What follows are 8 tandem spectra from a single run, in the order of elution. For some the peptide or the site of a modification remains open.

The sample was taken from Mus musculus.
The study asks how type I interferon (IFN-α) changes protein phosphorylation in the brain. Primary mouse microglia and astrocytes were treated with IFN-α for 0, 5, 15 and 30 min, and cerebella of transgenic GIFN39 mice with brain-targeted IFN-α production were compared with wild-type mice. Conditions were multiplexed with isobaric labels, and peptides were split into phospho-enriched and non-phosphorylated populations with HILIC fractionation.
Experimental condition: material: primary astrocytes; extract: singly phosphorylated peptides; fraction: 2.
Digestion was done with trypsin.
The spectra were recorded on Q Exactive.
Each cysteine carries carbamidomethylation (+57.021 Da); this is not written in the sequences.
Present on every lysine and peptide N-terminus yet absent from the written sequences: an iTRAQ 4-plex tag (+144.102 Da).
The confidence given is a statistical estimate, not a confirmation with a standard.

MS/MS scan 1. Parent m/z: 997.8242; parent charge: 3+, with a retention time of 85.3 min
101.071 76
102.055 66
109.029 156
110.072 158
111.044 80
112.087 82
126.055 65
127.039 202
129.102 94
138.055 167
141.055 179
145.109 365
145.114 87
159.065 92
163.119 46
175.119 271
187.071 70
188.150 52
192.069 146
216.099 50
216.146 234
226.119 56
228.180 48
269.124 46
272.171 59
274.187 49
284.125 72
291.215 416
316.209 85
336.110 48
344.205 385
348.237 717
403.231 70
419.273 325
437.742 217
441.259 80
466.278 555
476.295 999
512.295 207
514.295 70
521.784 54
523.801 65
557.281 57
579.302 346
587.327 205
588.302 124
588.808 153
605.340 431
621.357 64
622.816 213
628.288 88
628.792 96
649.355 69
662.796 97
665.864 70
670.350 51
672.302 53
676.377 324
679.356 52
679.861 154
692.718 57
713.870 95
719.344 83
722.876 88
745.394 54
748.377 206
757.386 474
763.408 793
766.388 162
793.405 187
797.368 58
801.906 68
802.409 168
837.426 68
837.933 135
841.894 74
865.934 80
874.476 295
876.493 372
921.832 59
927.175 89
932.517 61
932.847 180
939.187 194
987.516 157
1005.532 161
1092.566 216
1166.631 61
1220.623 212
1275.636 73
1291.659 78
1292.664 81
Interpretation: AQPAHRS(ph)PADSLSSAAGASELSAEGAGK
ID confidence: high, 99%
Modifications: phosphorylation on S7 | Calculated mass: 2990.4338 Da | From protein: Interferon regulatory factor 2-binding protein 2 (Irf2bp2, E9Q1P8) | Location: 244-271 | Order not fixed by the main ion series: S7-D10, S11-A15, G17-A18
Identified fragments: y1 291.215 | y2 348.237 | y3 419.273 | y4 476.295 | y5 605.340 | y6 676.377 | y7 763.408 | y8 876.493 | y9 1005.532 | y10 1092.566 | y12 1220.623 | y13 1291.659 | b1 216.146 | b2 344.205 | b3 441.259 | b4 512.295 | b5 649.355 | b6 2+ 403.231 | b10 2+ 628.288 | y1-NH3 274.187 | y5-H2O 587.327 | y7-H2O 745.394 | y9-H2O 987.516 | y26-H3PO4 2+ 1275.636 | b7-H3PO4 874.476 | b7-H3PO4 2+ 437.742 | b9-H3PO4 2+ 521.784 | b10-H3PO4 2+ 579.302 | b11-H3PO4 2+ 622.816 | b11-H2O 2+ 662.796 | b12-H3PO4 2+ 679.356 | b12-H2O 2+ 719.344 | b13-H3PO4 2+ 722.876 | b14-H3PO4 2+ 766.388 | b15-H3PO4 2+ 801.906 | b15-H2O 2+ 841.894 | b16-H3PO4 2+ 837.426 | b17-H3PO4 2+ 865.934 | a1 188.150 | a2 316.209 | a5 621.357 | internal AD 187.071 | internal GAS 216.099 | internal QP 226.119 | internal PAD 284.125 | imm(Q) 101.071 | imm(E) 102.055 | imm(H) 110.072 | imm(R-NH3) 112.087 | tag ion 145.109 | b10 2+ isotope 628.792 | b16-H3PO4 2+ isotope 837.933 | y13 isotope 1292.664

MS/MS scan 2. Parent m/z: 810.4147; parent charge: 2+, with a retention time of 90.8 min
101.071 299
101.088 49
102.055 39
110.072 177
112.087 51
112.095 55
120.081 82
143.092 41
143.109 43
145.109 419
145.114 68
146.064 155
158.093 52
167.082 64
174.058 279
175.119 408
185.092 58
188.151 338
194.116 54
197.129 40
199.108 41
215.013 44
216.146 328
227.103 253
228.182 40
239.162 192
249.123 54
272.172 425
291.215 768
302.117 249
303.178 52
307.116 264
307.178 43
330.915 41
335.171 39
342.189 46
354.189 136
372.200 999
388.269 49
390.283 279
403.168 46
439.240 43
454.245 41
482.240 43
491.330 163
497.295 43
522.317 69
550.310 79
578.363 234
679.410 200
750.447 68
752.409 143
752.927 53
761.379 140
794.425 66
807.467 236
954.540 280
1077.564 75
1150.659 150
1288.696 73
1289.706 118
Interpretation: ASS(ph)PVFGATSTVK
ID confidence: high, 99%
Modifications: phosphorylation on S3 | Calculated mass: 1618.8211 Da | From protein: DNA endonuclease RBBP8 (Rbbp8, Q80YR6) | Location: 324-336 | Order not fixed by the main ion series: P4-V5
Identified fragments: y1 291.215 | y2 390.283 | y3 491.330 | y4 578.363 | y5 679.410 | y6 750.447 | y7 807.467 | y8 954.540 | y10 1150.659 | b1 216.146 | b2 303.178 | b3-H3PO4 372.200 | a1 188.151 | internal PV 197.129 | imm(F) 120.081 | tag ion 145.109

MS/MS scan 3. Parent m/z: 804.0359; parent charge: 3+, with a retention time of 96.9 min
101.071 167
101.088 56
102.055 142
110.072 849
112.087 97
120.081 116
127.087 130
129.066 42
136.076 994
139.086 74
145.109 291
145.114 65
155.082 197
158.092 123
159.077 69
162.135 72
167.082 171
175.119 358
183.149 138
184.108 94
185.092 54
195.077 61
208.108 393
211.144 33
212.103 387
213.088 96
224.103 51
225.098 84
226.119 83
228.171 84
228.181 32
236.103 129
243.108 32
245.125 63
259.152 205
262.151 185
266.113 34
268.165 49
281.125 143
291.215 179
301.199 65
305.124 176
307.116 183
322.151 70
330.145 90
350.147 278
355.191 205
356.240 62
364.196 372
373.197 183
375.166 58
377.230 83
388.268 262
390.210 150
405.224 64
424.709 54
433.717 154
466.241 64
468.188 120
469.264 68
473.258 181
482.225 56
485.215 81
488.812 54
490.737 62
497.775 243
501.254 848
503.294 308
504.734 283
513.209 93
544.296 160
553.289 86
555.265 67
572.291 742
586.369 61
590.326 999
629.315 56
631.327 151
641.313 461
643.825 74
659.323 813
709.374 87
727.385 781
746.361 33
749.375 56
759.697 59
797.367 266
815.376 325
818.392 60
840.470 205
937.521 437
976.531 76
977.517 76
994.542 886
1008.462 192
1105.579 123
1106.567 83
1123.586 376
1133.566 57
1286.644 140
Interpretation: NGGQASSS(ph)PNYEGPLHSLQSR
ID confidence: fairly high, 95%
Modifications: phosphorylation on S8 | Calculated mass: 2409.0832 Da | From protein: Transcription factor 4 (Tcf4, Q60722) | Location: 364-384 | Order not fixed by the main ion series: P9-N10
Identified fragments: y1 175.119 | y2 262.151 | y3 390.210 | y4 503.294 | y5 590.326 | y6 727.385 | y6 2+ 364.196 | y7 840.470 | y8 937.521 | y8 2+ 469.264 | y9 994.542 | y9 2+ 497.775 | y10 1123.586 | y11 1286.644 | y11 2+ 643.825 | y13 2+ 749.375 | b1 259.152 | b3 373.197 | b4 501.254 | b5 572.291 | b6 659.323 | b7 746.361 | y1-NH3 158.092 | y2-NH3 245.125 | y6-H2O 709.374 | y9-H2O 976.531 | y9-NH3 977.517 | y10-H2O 1105.579 | y10-NH3 1106.567 | y10-H2O 2+ 553.289 | b5-NH3 555.265 | b6-H2O 641.313 | b8-H3PO4 815.376 | a4 473.258 | a5 544.296 | a6 631.327 | internal GP-CO 127.087 | internal GP 155.082 | internal AS 159.077 | internal PL-CO 183.149 | internal PN-CO 184.108 | internal PL 211.144 | internal PN 212.103 | internal HS 225.098 | internal GGQ 243.108 | internal GPL 268.165 | internal PNY 375.166 | internal GPLH 405.224 | internal HSLQ 466.241 | imm(Q) 101.071 | imm(E) 102.055 | imm(H) 110.072 | imm(R-NH3) 112.087 | imm(Y) 136.076 | tag ion 145.109

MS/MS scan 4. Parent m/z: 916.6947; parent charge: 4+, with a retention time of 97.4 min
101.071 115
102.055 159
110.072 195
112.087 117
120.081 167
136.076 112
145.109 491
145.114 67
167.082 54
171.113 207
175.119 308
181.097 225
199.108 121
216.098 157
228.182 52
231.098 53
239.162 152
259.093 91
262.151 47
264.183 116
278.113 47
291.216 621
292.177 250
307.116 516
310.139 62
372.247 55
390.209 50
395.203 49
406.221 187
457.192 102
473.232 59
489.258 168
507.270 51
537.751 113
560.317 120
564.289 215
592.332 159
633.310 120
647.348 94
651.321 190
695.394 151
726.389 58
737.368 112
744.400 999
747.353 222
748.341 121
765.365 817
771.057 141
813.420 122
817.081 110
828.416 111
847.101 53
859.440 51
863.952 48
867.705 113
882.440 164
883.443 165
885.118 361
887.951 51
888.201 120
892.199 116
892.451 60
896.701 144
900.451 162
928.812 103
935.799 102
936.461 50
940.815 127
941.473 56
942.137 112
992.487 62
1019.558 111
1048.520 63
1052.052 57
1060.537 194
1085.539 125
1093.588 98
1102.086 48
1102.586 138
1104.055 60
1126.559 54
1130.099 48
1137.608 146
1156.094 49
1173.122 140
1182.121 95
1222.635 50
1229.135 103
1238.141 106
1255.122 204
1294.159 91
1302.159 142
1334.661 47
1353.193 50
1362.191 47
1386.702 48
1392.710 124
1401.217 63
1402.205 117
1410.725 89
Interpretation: FNTGSNPTEEAATSSRPFKVAGQSS(ph)PSGIQSR
ID confidence: fairly high, 85%
Close rivals: FNTGSNPTEEAATSSRPFKVAGQS(ph)SPSGIQSR [very low, 10%]
Positional isomers that this scan does not fully resolve.
Modifications: phosphorylation on S25 | Calculated mass: 3662.7570 Da | From protein: FYN-binding protein 1 (Fyb1, O35601) | Location: 4-35 | Order not fixed by the main ion series: P7-K19, V20-S25, G28-I29
Identified fragments, taking the likeliest candidate: y1 175.119 | y2 262.151 | y3 390.209 | y5 560.317 | y6 647.348 | y7 744.400 | b1 292.177 | b2 406.221 | b3 507.270 | b4 564.289 | b5 651.321 | b6 765.365 | b19 2+ 1156.094 | b19 3+ 771.057 | y7-H2O 726.389 | y9-H3PO4 900.451 | y11-H3PO4 1085.539 | y18-NH3 2+ 1048.520 | y20-H3PO4 2+ 1102.086 | y21-H3PO4 2+ 1137.608 | y22-H3PO4 2+ 1173.122 | y24-H3PO4 2+ 1302.159 | y26-H3PO4 2+ 1401.217 | b3-H2O 489.258 | b5-H2O 633.310 | b6-H2O 747.353 | b6-NH3 748.341 | a1 264.183 | a6 737.368 | p-H3PO4 4+ 892.199 | internal PTEE 457.192 | imm(Q) 101.071 | imm(E) 102.055 | imm(R-NH3) 112.087 | imm(F) 120.081 | tag ion 145.109 | p-H3PO4 4+ isotope 892.451

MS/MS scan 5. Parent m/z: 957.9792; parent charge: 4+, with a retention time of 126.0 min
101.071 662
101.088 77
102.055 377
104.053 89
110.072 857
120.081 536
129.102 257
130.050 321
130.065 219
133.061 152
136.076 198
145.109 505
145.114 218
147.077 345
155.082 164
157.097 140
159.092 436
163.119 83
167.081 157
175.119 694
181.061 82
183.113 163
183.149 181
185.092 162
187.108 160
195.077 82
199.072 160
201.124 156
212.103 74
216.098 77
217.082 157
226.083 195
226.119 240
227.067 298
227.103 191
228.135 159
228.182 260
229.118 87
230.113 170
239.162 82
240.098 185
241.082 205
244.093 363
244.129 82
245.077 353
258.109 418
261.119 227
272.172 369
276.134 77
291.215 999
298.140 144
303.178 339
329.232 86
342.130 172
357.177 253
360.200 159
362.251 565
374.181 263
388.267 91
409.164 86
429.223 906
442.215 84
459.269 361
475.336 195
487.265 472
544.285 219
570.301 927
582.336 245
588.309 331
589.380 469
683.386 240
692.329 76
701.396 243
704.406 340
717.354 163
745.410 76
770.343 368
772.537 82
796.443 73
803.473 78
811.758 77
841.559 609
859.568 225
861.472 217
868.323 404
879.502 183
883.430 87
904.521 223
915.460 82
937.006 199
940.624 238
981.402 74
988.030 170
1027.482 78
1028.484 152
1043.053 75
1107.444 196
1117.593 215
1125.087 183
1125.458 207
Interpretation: SQS(ph)PEDLSGVQEVFQTSGHNKDSVTVDNLAK
ID confidence: fairly high, 90%
Modifications: phosphorylation on S3 | Calculated mass: 3827.8580 Da | From protein: Proliferation marker protein Ki-67 (Mki67, E9PVX6) | Location: 2390-2420 | Order not fixed by the main ion series: S1-Q2, S3-D6, S8-G9, V10-V13, F14-T16, S17-H19, N20-V24
Identified fragments: y1 291.215 | y2 362.251 | y3 475.336 | y4 589.380 | y5 704.406 | y6 803.473 | y7 904.521 | y12 2+ 796.443 | y15 2+ 937.006 | y18 2+ 1125.087 | b2 360.200 | b6 868.323 | b7 981.402 | b9 1125.458 | y17-NH3 2+ 1043.053 | b3-H3PO4 429.223 | b6-H3PO4 770.343 | b7-H3PO4 883.430 | b9-H3PO4 1027.482 | b9-H2O 1107.444 | internal SGV-H2O 226.119 | internal SGV 244.129 | internal PED 342.130 | internal VQE 357.177 | imm(Q) 101.071 | imm(E) 102.055 | imm(H) 110.072 | imm(F) 120.081 | tag ion 145.109

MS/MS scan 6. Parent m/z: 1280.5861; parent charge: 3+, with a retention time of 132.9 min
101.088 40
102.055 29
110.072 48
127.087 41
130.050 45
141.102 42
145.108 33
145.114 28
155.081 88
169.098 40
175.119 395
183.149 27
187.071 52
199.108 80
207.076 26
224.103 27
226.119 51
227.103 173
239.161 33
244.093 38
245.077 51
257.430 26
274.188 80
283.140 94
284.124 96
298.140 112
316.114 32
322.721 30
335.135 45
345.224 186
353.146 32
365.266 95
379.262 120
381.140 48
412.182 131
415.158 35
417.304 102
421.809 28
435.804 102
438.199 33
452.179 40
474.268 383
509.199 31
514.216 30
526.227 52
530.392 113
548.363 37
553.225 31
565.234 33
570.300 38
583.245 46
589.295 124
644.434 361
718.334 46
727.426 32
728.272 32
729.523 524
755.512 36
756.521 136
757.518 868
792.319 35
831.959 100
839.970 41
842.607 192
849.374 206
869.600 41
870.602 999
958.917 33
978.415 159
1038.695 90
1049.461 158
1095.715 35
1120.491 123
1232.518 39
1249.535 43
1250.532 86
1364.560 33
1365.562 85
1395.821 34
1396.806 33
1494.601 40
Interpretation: KLGGLLPAGGENGPEATDVS(ph)DEDEAAEMEDEAVR
ID confidence: low, 60%
Close rivals: KLGGLLPAGGENGPEAT(ph)DVSDEDEAAEMEDEAVR [low, 40%]
Positional isomers that this scan does not fully resolve.
From protein: 1-phosphatidylinositol 4,5-bisphosphate phosphodiesterase delta-1 (Plcd1, Q8R3B1) | Location: 441-474
Identified fragments, taking the likeliest candidate: y1 175.119 | y2 274.188 | y3 345.224 | y4 474.268 | y5 589.295 | y6 718.334 | y7 849.374 | y8 978.415 | y9 1049.461 | y10 1120.491 | y11 1249.535 | y12 1364.560 | b1 417.304 | b2 530.392 | b4 644.434 | b4 2+ 322.721 | b5 757.518 | b5 2+ 379.262 | b6 870.602 | b6 2+ 435.804 | b8 1038.695 | b9 1095.715 | b9 2+ 548.363 | b12 1395.821 | b15 2+ 839.970 | y11-NH3 1232.518 | a5 729.523 | a6 842.607 | internal GP-CO 127.087 | internal PA-CO 141.102 | internal GP 155.081 | internal PA 169.098 | internal GE 187.071 | internal PE-CO 199.108 | internal PAG 226.119 | internal PE 227.103 | internal EN 244.093 | internal DE 245.077 | internal PAGG 283.140 | internal GPE 284.124 | internal PEA 298.140 | internal DEA 316.114 | internal PAGGE 412.182 | internal PEATD 514.216 | internal PAGGEN 526.227 | imm(E) 102.055 | tag ion 145.108

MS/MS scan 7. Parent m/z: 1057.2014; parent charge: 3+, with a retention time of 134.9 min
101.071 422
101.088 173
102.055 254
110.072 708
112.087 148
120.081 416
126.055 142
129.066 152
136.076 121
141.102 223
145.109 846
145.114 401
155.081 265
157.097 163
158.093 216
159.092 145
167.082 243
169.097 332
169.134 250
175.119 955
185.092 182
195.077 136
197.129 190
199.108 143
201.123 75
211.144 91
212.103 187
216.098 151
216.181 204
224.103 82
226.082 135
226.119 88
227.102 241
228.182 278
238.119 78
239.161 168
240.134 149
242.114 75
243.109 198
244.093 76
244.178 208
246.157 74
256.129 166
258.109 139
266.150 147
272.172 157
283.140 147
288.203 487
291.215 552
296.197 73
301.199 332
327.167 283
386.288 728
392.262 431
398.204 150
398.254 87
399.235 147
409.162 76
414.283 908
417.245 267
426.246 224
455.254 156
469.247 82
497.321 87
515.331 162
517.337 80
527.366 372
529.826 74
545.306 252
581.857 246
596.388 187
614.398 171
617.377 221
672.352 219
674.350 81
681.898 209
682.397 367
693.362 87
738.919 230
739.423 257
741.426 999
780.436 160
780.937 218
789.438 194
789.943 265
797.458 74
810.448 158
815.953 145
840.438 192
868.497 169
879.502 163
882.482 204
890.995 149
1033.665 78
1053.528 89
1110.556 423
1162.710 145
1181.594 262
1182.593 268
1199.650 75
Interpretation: VGLLSFKEAENTANQAGNES(ph)PVQELR
ID confidence: high, 99%
Modifications: phosphorylation on S20 | Calculated mass: 3168.5696 Da | From protein: WD repeat-containing protein 44 (Wdr44, Q6NVE8) | Location: 31-56 | Order not fixed by the main ion series: F6-K7, A13-S20, P21-V22
Identified fragments: y1 175.119 | y2 288.203 | y3 417.245 | y4 545.306 | y6 741.426 | b1 244.178 | b2 301.199 | b3 414.283 | b4 527.366 | b5 614.398 | b7 1033.665 | b7 2+ 517.337 | b8 1162.710 | b8 2+ 581.857 | b9 2+ 617.377 | b10 2+ 681.898 | b11 2+ 738.919 | b12 2+ 789.438 | y1-NH3 158.093 | y3-H2O 399.235 | y7-H3PO4 810.448 | y9-H3PO4 1053.528 | y10-H3PO4 1110.556 | y11-H3PO4 1181.594 | b5-H2O 596.388 | b12-H2O 2+ 780.436 | b13-H2O 2+ 815.953 | a1 216.181 | a3 386.288 | internal AG 129.066 | internal PV-CO 169.134 | internal PV 197.129 | internal LS 201.123 | internal NT 216.098 | internal EN-H2O 226.082 | internal NQ 243.109 | internal EN 244.093 | internal QE 258.109 | imm(Q) 101.071 | imm(E) 102.055 | imm(R-NH3) 112.087 | imm(F) 120.081 | tag ion 145.109 | b11 2+ isotope 739.423 | b12-H2O 2+ isotope 780.937 | b12 2+ isotope 789.943 | y11-H3PO4 isotope 1182.593

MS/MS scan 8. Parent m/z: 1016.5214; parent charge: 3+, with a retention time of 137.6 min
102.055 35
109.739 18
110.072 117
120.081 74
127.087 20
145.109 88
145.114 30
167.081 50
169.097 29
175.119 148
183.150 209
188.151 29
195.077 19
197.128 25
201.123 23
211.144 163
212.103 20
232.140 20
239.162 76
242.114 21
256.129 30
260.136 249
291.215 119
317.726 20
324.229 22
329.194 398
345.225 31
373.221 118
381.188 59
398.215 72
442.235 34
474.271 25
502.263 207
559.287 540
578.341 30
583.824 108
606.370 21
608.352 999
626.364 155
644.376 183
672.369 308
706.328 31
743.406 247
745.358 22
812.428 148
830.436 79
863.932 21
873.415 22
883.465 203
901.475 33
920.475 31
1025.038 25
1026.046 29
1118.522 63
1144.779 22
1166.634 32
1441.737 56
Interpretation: DLEGLASAPIITGSQADGGKGDPLS(ph)PGR
ID confidence: fairly high, 90%
Modifications: phosphorylation on S25 | Calculated mass: 3046.5216 Da | From protein: Mediator of DNA damage checkpoint protein 1 (Mdc1, Q5PSV9) | Location: 905-932 | Order not fixed by the main ion series: P9-D22, P23-S25
Identified fragments: y1 175.119 | y2 232.140 | y3 329.194 | y6 706.328 | b1 260.136 | b2 373.221 | b3 502.263 | b4 559.287 | b5 672.369 | b6 743.406 | b7 830.436 | b8 901.475 | y4-H3PO4 398.215 | y6-H3PO4 608.352 | y11-H3PO4 1166.634 | y11-H3PO4 2+ 583.824 | y20-H3PO4 2+ 1025.038 | b7-H2O 812.428 | b8-H2O 883.465 | a2 345.225 | a3 474.271 | a5 644.376 | internal AP 169.097 | internal PI-CO 183.150 | internal PI 211.144 | internal SAP 256.129 | internal PII 324.229 | imm(E) 102.055 | tag ion 145.109